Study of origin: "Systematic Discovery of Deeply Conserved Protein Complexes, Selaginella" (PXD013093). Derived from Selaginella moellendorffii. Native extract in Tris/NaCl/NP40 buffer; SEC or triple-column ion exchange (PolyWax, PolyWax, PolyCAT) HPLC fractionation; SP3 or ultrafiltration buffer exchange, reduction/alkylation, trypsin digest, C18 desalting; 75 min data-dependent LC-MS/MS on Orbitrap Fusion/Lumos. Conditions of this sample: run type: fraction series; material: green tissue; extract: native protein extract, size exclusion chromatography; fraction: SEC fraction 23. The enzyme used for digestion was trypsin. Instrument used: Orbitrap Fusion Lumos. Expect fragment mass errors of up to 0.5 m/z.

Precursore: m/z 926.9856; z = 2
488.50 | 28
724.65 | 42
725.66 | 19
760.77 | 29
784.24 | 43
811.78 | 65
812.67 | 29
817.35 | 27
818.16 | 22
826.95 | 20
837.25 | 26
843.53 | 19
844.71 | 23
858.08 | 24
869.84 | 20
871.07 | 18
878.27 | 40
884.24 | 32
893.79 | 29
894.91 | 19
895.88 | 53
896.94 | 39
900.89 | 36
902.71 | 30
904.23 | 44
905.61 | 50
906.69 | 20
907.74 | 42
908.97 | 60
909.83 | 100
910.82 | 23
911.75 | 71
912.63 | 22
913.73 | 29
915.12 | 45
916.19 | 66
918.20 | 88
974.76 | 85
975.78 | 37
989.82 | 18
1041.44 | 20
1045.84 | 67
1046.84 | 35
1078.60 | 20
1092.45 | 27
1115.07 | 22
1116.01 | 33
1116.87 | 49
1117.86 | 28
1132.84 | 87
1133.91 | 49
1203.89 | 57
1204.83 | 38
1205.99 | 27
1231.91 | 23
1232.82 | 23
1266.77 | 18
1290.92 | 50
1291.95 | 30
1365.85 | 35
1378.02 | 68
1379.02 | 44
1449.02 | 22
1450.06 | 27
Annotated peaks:
- 488.50: y4
- 724.65: y6 +HV
- 811.78: y7 +S
- 974.76: y8 +Y
- 1045.84: y9 +A
- 1132.84: y10 +S
- 1203.89: y11 +A
- 1290.92: y12 +S
- 1378.02: y13 +S
- 1449.02: y14 +A
- 760.77: y15++ +A
- 817.35: y16++ +L
- 1266.77: b13
- 1365.85: b14 +V
- 918.20: parent-H2O++
- 725.66: y6 iso1
- 812.67: y7 iso1
- 975.78: y8 iso1
- 1046.84: y9 iso1
- 1133.91: y10 iso1
- 1204.83: y11 iso1
- 1291.95: y12 iso1
- 1379.02: y13 iso1
Possible peptides:
  GYLAASSASAYSHVSLLR (confidence 99%)
Modified residues: none; Mass error: +4.7 ppm; Share of listed intensity explained: 43%; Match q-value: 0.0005